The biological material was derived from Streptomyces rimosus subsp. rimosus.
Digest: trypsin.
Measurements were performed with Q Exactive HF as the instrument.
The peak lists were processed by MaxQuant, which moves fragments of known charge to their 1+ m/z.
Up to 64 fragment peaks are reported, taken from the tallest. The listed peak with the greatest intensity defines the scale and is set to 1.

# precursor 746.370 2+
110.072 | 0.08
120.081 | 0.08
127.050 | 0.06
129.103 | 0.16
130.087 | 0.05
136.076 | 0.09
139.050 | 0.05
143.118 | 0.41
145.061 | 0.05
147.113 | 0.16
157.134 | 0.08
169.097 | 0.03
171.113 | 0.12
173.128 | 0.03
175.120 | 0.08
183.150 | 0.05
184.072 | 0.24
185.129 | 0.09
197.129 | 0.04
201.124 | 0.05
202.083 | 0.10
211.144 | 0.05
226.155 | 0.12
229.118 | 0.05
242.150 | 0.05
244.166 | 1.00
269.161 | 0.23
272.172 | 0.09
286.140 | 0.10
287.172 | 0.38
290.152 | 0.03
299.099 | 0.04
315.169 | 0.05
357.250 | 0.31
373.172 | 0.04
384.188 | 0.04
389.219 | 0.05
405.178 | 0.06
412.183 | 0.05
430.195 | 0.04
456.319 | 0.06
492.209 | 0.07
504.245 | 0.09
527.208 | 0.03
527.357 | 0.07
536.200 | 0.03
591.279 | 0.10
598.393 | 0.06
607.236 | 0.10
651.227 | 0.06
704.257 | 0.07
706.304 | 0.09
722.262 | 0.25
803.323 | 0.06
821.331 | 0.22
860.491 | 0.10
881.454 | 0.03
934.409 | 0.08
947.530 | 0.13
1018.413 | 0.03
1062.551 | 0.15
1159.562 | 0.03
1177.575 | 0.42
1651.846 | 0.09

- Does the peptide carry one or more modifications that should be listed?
  No, nothing to report.

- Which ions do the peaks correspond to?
  120.08 -> imm(F); 127.05 -> b2-H2O; 129.10 -> y1-H2O; 130.09 -> y1-NH3; 143.12 -> GI-CO internal; 145.06 -> b2; 147.11 -> y1; 171.11 -> GI internal; 183.15 -> IP-CO internal; 184.07 -> b3-H2O; 201.12 -> ID-CO internal; 202.08 -> b3; 211.14 -> IP internal; 226.16 -> y2-H2O; 229.12 -> ID internal; 242.15 -> AAV internal; 244.17 -> y2; 286.14 -> GID internal; 287.17 -> a4; 290.15 -> FAA internal; 315.17 -> b4; 357.25 -> y3; 373.17 -> SGID internal; 389.22 -> FAAV internal; 405.18 -> DFAA internal; 412.18 -> b5-H2O; 430.20 -> b5; 456.32 -> y4; 527.21 -> b6-H2O; 527.36 -> y5; 598.39 -> y6; 860.49 -> y8; 947.53 -> y9; 1018.41 -> b11-H2O; 1062.55 -> y10; 1159.56 -> y11-H2O; 1177.58 -> y11

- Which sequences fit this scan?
  GSGIDDSDFAAVIPK
Confidence in the match: secure